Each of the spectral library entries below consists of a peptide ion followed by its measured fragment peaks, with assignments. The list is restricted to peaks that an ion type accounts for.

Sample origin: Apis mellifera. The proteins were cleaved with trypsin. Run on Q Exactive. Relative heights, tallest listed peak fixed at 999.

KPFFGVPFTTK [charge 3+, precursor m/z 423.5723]
120.081|999 [immonium F]
129.102|701 [y1-H2O+]
130.086|222 [y1-NH3+]
147.113|333 [y1+]
226.155|69 [b2+]
248.159|211 [y2+]
297.172|63 [y5++]
338.186|64 [y6-NH3++]
349.208|151 [y3+]
355.212|101 [b3-H2O+]
449.222|75 [int. PFFG]
496.277|141 [y4+]
577.315|552 [b5+]
593.331|198 [y5+]
Match probability: 0.99

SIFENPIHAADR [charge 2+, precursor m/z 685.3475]
110.071|623 [immonium H]
120.081|778 [immonium F]
173.128|636 [a2+]
175.119|899 [y1+]
183.111|118 [b2-H2O+]
201.124|401 [b2+]
569.277|282 [y5+]
779.420|999 [y7+]
801.415|238 [b7+]
893.464|256 [y8+]
1022.494|180 [y9+]
Match probability: 0.99

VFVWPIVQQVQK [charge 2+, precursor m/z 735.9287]
120.081|554 [immonium F]
129.103|314 [y1-H2O+]
130.087|96 [y1-NH3+]
147.113|247 [y1+]
159.092|353 [immonium W]
183.149|359 [int. PI-CO]
211.144|290 [int. PI]
213.160|77 [int. IV]
219.149|558 [a2+]
247.145|974 [b2+]
258.163|81 [int. VW-CO]
286.155|304 [int. VW]
346.214|103 [b3+]
356.191|114 [int. VQQ]
502.292|93 [y4+]
566.330|156 [int. PIVQQ]
630.350|121 [y5+]
729.424|384 [y6+]
939.566|999 [y8+]
1125.623|157 [y9+]
Match probability: 0.99

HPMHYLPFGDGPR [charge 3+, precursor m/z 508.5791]
110.071|314 [immonium H]
120.081|104 [immonium F]
136.076|783 [immonium Y]
175.119|120 [y1+]
211.144|39 [int. LP]
217.134|169 [int. PF-CO]
235.119|100 [b2+]
245.129|63 [int. PF]
269.104|37 [int. MH]
301.128|43 [int. HY]
312.162|63 [y3-NH3+]
329.192|660 [y3+]
333.643|58 [b5++]
348.148|246 [b3-H2O+]
366.159|91 [b3+]
432.170|69 [int. MHY]
475.223|52 [a4+]
485.208|164 [b4-H2O+]
501.239|313 [y5+]
503.217|615 [b4+]
529.223|60 [int. PMHY]
638.282|112 [a5+]
648.308|359 [y6+]
666.283|141 [b5+]
745.361|999 [y7+]
761.355|29 [b6-H2O+]
779.359|72 [b6+]
Match probability: 0.99